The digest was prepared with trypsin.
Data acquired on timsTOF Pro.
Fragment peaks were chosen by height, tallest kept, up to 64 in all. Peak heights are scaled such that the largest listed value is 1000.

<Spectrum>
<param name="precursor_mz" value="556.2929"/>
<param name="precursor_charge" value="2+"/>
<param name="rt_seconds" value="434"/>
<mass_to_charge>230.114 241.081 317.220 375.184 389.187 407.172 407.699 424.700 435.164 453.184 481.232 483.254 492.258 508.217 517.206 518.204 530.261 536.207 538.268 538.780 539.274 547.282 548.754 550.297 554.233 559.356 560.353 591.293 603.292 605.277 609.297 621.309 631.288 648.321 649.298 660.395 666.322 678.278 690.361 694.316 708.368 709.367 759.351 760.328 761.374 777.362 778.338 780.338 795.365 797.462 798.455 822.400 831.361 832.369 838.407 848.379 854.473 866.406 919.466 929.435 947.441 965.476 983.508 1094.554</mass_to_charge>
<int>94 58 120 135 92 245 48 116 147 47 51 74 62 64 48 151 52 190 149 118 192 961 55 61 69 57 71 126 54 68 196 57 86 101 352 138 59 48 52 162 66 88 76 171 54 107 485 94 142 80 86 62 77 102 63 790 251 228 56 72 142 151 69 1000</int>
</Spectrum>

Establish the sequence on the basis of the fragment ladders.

The precursor sits at m/z 556.2929 with charge 2+, so the neutral mass is 1110.571 Da.

y series read C-terminus first; origin at water plus a proton (19.018):
y 317.220: +298.202 = an unresolved gap
y 660.395: +343.175 = an unresolved gap
y 797.462: +137.067 = H
y 854.473: +57.011 = G
y 983.508: +129.035 = E
The last y ion falls 128.07 short of MH+, which corresponds to Q

b series read N-terminus first; origin at a proton (1.007):
b 666.322: +665.315 = an unresolved gap
b 795.365: +129.043 = E
b 866.406: +71.041 = A
b 965.476: +99.070 = V
From the final b ion to the whole peptide (MH+ minus water): 128.09 = K

Between the cleavages of b 666.322 and y 660.395, by the precursor mass: 214.13 = a mass that would fit L/I + T

Result: QEGH<214.13>EAVK, incomplete where a mass is shown.

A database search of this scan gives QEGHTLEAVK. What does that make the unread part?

Gap 214.13 -> TL (214.132)
Its calculated mass is 1110.567 Da, and the precursor gives 1110.571.

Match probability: 99%
Fragment ions:
230.114	a2
241.081	b2-NH3
317.220	y3
389.187	b7-H2O^2
424.700	b8-H2O^2
435.164	b4-NH3
483.254	y9-H2O^2
492.258	y9^2
536.207	b5-NH3
547.282	prec-H2O^2
648.321	b6-H2O
649.298	b6-NH3
660.395	y6
666.322	b6
777.362	b7-H2O
778.338	b7-NH3
795.365	b7
797.462	y7
838.407	a8
848.379	b8-H2O
854.473	y8
866.406	b8
947.441	b9-H2O
965.476	b9
983.508	y9